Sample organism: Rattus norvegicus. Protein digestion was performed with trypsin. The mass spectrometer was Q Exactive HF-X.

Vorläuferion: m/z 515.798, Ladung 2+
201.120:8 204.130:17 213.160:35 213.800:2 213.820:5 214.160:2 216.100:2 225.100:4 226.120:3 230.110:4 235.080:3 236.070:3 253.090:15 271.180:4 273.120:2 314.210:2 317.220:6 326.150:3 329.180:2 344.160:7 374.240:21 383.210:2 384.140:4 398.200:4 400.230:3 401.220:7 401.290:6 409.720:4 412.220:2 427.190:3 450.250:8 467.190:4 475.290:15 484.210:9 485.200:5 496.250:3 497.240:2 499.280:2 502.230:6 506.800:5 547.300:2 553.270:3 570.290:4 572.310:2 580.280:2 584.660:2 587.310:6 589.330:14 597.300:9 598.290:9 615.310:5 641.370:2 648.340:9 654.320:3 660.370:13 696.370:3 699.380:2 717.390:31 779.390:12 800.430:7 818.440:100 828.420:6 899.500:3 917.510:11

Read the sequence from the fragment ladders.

The 2+ precursor at m/z 515.798 corresponds to a neutral mass of 1029.581 Da.

y series (read from the C-terminus; start 19.018, water plus a proton):
y(n) 317.220: +298.202 = a gap, left open
y(n) 374.240: +57.020 = G
y(n) 475.290: +101.050 = T
y(n) 589.330: +114.040 = N
y(n) 660.370: +71.040 = A
y(n) 717.390: +57.020 = G
y(n) 818.440: +101.050 = T
y(n) 917.510: +99.070 = V
Whole peptide (MH+) minus the last y ion: 113.08 = L/I

b ladder, starting at 1.007 for a proton, read from the N-terminus:
b2 213.160: +212.153 = possibly L/I + V (order not shown)
b3 314.210: +101.050 = T

Sequence with mass gaps: LVTGANTG[298.202 Da]. Any L could be I.

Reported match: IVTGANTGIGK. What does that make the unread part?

298.202 Da is IGK, whose residues add up to 298.200.
The whole peptide comes to 1029.582 Da, against 1029.581 measured.

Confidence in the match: 99%
Ions assigned: 213.160 [b2], 216.100 [internal-NT], 273.120 [internal-NTG], 314.210 [b3], 317.220 [y3], 344.160 [internal-TGAN], 374.240 [y4], 409.720 [y9^2+], 450.250 [y10-H2O^2+], 475.290 [y5], 506.800 [precursor-H2O^2+], 572.310 [y6-NH3], 589.330 [y6], 660.370 [y7], 696.370 [b8-H2O], 699.380 [y8-H2O], 717.390 [y8], 800.430 [y9-H2O], 818.440 [y9], 899.500 [y10-H2O], 917.510 [y10]